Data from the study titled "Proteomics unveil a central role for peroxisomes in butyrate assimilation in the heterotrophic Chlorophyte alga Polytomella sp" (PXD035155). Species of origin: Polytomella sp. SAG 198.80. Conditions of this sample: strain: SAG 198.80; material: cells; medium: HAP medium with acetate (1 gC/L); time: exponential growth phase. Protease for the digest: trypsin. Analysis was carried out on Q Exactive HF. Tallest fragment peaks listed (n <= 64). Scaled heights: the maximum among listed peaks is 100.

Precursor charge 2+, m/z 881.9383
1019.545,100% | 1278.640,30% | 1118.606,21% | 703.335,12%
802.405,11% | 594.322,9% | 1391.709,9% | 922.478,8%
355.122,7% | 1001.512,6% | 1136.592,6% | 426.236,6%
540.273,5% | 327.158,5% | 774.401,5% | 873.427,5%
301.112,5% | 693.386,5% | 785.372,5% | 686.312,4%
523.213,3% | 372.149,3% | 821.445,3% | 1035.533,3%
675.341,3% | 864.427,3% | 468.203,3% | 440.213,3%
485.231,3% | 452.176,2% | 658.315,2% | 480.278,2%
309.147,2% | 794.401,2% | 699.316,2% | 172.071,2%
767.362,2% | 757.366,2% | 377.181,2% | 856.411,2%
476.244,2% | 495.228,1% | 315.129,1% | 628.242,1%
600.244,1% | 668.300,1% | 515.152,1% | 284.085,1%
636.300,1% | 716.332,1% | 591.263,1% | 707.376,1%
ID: GNEALC[Carbamidomethyl]VPTQVNYVAK
ID confidence: 99%
Chemical formula: C76H123N21O25S; Calculated monoisotopic mass: 1761.8720 Da; Precursor mass error: -5.6 ppm; Share of listed intensity explained: 67%; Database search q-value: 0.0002; Observed mass: 1761.862 Da; Order not fixed by the main ion series: G1-N2, P8-T9, Y13-K16
Ions assigned:
1019.545,100% [y9] | 1278.640,30% [y11] | 1118.606,21% [y10] | 703.335,12% [internal-PTQVNY]
802.405,11% [unknown] | 594.322,9% [y5] | 1391.709,9% [unknown] | 922.478,8% [unknown]
355.122,7% [b4-17] | 1001.512,6% [unknown] | 1136.592,6% [unknown] | 426.236,6% [unknown]
540.273,5% [internal-PTQVN] | 327.158,5% [unknown] | 774.401,5% [unknown] | 873.427,5% [parent-17^2]
301.112,5% [b3] | 693.386,5% [y6] | 785.372,5% [unknown] | 686.312,4% [unknown]
523.213,3% [unknown] | 372.149,3% [b4] | 821.445,3% [y7] | 1035.533,3% [unknown]
675.341,3% [unknown] | 864.427,3% [unknown] | 468.203,3% [b5-17] | 440.213,3% [unknown]
485.231,3% [b5] | 452.176,2% [unknown] | 658.315,2% [unknown] | 480.278,2% [y4]
309.147,2% [unknown] | 794.401,2% [unknown] | 699.316,2% [unknown] | 172.071,2% [b2]
767.362,2% [unknown] | 757.366,2% [unknown] | 377.181,2% [internal-VNY] | 856.411,2% [unknown]
476.244,2% [internal-VNYV] | 495.228,1% [unknown] | 315.129,1% [internal-NEA] | 628.242,1% [unknown]
600.244,1% [unknown] | 668.300,1% [unknown] | 515.152,1% [unknown] | 284.085,1% [b3-17]
636.300,1% [unknown] | 716.332,1% [unknown] | 591.263,1% [unknown] | 707.376,1% [unknown]